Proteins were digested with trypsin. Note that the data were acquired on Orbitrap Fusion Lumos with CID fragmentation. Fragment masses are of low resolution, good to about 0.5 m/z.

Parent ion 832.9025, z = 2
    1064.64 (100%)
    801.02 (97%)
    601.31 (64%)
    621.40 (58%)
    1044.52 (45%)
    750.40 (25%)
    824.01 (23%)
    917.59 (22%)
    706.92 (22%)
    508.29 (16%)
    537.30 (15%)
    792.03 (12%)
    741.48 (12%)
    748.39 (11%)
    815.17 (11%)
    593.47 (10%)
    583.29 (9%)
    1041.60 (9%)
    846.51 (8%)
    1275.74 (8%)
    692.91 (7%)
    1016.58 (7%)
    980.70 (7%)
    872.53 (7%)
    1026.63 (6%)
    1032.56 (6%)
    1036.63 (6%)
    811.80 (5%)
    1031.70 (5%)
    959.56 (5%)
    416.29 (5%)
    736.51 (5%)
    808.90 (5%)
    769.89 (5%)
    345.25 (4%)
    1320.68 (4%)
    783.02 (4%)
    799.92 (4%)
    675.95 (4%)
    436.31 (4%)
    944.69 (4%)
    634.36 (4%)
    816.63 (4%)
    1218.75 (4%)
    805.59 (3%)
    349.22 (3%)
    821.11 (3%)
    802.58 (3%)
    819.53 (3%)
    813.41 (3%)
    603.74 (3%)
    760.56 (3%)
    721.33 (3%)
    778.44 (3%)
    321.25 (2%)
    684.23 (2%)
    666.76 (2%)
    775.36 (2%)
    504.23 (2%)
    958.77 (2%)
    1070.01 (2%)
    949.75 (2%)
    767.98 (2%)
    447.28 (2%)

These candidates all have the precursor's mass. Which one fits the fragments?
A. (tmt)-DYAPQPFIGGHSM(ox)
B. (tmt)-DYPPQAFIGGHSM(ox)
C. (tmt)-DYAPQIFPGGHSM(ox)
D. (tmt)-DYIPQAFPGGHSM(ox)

Option D. Count of matched b and y ions: 10 for A, 9 for B, 14 for C and 17 for D.

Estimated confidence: 0.99
Annotation:
345.25 b1
447.28 y4
504.23 y5
508.29 b2
583.29 y6-H2O
593.47 a3
601.31 y6
621.40 b3
706.92 b11++
741.48 b12-H2O++
748.39 y7
750.40 b12++
819.53 y8
824.01 parent-H2O++
846.51 b5
917.59 b6
1036.63 a7
1044.52 y10
1064.64 b7
1218.75 b9
1275.74 b10
1320.68 y12